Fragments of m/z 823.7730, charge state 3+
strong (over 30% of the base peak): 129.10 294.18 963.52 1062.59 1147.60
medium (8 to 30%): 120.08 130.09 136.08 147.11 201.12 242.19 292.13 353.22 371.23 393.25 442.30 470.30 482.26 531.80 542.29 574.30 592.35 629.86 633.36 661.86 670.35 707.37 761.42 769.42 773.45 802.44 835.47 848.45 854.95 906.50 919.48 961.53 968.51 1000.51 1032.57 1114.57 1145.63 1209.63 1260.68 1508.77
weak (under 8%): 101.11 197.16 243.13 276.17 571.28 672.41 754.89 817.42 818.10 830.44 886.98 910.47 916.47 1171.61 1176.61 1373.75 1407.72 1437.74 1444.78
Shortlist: {"KLEVYQSIADLM[Oxidation]VGAKDQAVFK": "99%"}
Elemental formula: C111H181N27O34S | Calculated monoisotopic mass: 2468.2985 Da | Mass error: -0.5 ppm | Share of listed intensity explained: 89% | Cleavages seen: 19 of 21 | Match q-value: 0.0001 | Species: Homo sapiens | Observed mass: 2468.297 Da | Order not shown by the fragments: K1-L2, Q18-A19
Labelled peaks:
ion	m/z
a(1)	101.11
imm(F)	120.08
y(1)-H2O	129.10
y(1)-NH3	130.09
imm(Y)	136.08
y(1)	147.11
internal-SI	201.12
b(2)	242.19
internal-LE	243.13
y(2)-H2O	276.17
internal-YQ	292.13
y(2)	294.18
b(3)-H2O	353.22
b(3)	371.23
y(3)	393.25
a(4)	442.30
b(4)	470.30
y(9)²⁺	482.26
y(10)²⁺	531.80
b(10)²⁺	574.30
y(5)	592.35
y(12)-CH4SO²⁺	629.86
b(5)	633.36
y(12)²⁺	661.86
y(6)	707.37
y(14)²⁺	754.89
b(6)	761.42
prec-CH4SO³⁺	802.44
prec-NH3³⁺	818.10
b(7)-H2O	830.44
y(7)	835.47
b(7)	848.45
y(16)²⁺	854.95
y(8)	906.50
y(17)-NH3²⁺	910.47
b(8)	961.53
y(9)	963.52
y(18)-CH4SO²⁺	968.51
y(18)²⁺	1000.51
b(9)	1032.57
y(10)	1062.59
y(20)²⁺	1114.57
y(11)-CH4SO	1145.63
b(10)	1147.60
y(11)	1209.63
b(11)	1260.68
y(13)-CH4SO	1373.75
b(12)	1407.72
y(13)	1437.74
y(14)-CH4SO	1444.78
y(14)	1508.77

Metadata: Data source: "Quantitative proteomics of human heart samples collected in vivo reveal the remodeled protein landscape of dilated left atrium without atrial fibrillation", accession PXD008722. The analysed material came from Homo sapiens. Digested with trypsin. MS/MS on Q Exactive, fragmentation by HCD.